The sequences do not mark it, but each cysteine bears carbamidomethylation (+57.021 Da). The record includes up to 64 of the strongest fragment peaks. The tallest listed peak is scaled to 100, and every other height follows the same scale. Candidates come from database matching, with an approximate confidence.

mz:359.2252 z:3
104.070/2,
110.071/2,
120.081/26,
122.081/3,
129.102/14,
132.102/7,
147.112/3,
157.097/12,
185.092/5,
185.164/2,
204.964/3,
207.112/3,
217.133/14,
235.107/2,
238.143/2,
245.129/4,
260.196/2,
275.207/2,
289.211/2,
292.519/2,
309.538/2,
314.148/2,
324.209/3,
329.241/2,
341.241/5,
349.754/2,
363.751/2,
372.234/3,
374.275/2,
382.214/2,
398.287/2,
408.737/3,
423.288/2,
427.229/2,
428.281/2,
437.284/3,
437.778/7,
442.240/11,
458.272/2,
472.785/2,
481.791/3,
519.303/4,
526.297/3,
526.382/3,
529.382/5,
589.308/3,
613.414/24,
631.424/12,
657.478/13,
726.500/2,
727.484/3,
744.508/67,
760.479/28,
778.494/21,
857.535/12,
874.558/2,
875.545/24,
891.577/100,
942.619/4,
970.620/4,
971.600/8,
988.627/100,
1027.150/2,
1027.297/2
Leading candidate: SPFSKRIKL
Assignment confidence: confident, 99%
Monoisotopic mass: 1074.6550 Da
Mass error: -1.1 ppm
From protein: BCL11 transcription factor A (BCL11A, Q9H165)
Position in protein: 630-638
Organism: Homo sapiens
Fragment annotation: 988.627 is y8 | 891.577 is y7 | 744.508 is y6 | 120.081 is Imm-F | 217.133 is int(PF-CO) | 657.478 is y5 | 157.097 is a2 | 971.600 is y8-NH3 | 132.102 is y1 | 437.778 is y7-NH3++ | 185.092 is b2 | 529.382 is y4 | 970.620 is y8-H2O | 245.129 is int(PF) | 519.303 is int(FSKR) | 207.112 is int(FS-CO) | 408.737 is b7++ | 727.484 is y6-NH3 | 437.284 is y7-H2O++ | 526.382 is int(KRIK) | 372.234 is int(SKR) | 363.751 is y6-H2O++ | 260.196 is y2 | 398.287 is int(KRI) | 235.107 is int(FS) | 314.148 is b3-H2O | 472.785 is b8++ | 329.241 is y5++ | 726.500 is y6-H2O | 874.558 is y7-NH3

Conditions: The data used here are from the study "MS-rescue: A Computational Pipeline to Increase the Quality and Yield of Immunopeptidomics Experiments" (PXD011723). Biological source: Homo sapiens. Data were acquired on peptides that had not been treated with a protease. Mass spectrometer: Orbitrap Fusion Lumos.